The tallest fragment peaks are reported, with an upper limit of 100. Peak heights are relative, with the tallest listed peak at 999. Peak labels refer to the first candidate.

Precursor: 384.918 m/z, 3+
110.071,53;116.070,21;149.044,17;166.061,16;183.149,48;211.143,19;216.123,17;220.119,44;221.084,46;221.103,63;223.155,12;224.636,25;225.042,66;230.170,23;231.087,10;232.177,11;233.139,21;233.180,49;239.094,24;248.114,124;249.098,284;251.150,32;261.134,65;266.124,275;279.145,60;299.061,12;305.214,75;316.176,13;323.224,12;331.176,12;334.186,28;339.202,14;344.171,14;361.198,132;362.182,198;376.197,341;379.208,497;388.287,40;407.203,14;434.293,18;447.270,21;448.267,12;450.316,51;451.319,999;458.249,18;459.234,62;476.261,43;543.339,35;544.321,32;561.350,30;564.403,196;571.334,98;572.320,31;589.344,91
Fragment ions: 110.071 = Imm-H; 183.149 = internal-LP-CO; 211.143 = internal-LP; 223.155 = internal-HL-CO; 248.114 = b_2-H2O; 249.098 = b_2-NH3; 251.150 = internal-HL; 266.124 = b_2; 305.214 = tag ion; 361.198 = b_3-H2O; 362.182 = b_3-NH3; 379.208 = b_3; 434.293 = y_1-NH3; 448.267 = a_4; 451.319 = y_1; 458.249 = b_4-H2O; 459.234 = b_4-NH3; 476.261 = b_4; 561.350 = a_5; 564.403 = y_2; 571.334 = b_5-H2O; 572.320 = b_5-NH3; 589.344 = b_5
Proposed peptide: QHLPLIK(+304.21)
Estimated confidence: confident
Other contenders: none in contention
PTMs: a TMTpro tag on K7
Molecular formula: C48[13C]7H94N12[15N]2O12
Monoisotopic mass: 1151.7351 Da
From protein: Fibrinogen alpha chain (FGA, P02671)
Protein positions: 219-225

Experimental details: Biological source: Homo sapiens. Digestion was done with trypsin. Fragmentation by HCD; spectra measured on Orbitrap Exploris 480.